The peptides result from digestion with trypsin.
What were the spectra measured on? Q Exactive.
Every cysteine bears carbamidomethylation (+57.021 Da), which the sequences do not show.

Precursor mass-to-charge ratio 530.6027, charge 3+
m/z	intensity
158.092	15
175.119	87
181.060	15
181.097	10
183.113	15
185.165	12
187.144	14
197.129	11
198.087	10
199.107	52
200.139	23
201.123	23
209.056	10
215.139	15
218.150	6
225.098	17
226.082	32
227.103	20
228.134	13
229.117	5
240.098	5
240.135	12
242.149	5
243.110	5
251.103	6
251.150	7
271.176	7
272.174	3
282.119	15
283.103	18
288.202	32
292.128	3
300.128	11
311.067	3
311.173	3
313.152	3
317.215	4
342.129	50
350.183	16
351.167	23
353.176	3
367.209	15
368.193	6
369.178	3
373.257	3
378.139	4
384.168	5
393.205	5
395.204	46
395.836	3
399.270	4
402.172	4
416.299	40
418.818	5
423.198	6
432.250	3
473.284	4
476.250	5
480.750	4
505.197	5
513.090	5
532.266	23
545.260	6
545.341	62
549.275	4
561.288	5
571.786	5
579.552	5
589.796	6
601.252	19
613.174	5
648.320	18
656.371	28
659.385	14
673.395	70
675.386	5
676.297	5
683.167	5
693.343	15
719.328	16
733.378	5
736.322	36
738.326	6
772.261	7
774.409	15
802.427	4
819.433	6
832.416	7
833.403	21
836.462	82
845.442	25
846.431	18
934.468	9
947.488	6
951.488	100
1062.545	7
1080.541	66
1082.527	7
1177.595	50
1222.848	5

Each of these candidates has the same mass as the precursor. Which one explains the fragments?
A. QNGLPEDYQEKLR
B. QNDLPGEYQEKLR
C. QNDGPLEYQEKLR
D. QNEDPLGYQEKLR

Answer: A, QNGLPEDYQEKLR.

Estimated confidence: almost certain
Interpreted peaks:
* 951.49 = y7+
* 175.12 = y1+
* 836.46 = y6+
* 673.40 = y5+
* 1080.54 = y8+
* 545.34 = y4+
* 199.11 = PE-CO internal
* 1177.60 = y9+
* 342.13 = PED internal
* 395.20 = b4-H2O+
* 416.30 = y3+
* 736.32 = b7-H2O+
* 288.20 = y2+
* 226.08 = b2-NH3+
* 656.37 = y5-NH3+
* 532.27 = y8-NH3++
* 200.14 = y3-NH3++
* 227.10 = PE internal
* 283.10 = b3-NH3+
* 225.10 = b2-H2O+
* 282.12 = b3-H2O+
* 158.09 = y1-NH3+
* 300.13 = b3+
* 934.47 = y7-NH3+
* 271.18 = y2-NH3+
* 819.43 = y6-NH3+
* 243.11 = b2+
* 476.25 = y7++
* 399.27 = y3-NH3+
* 292.13 = YQ internal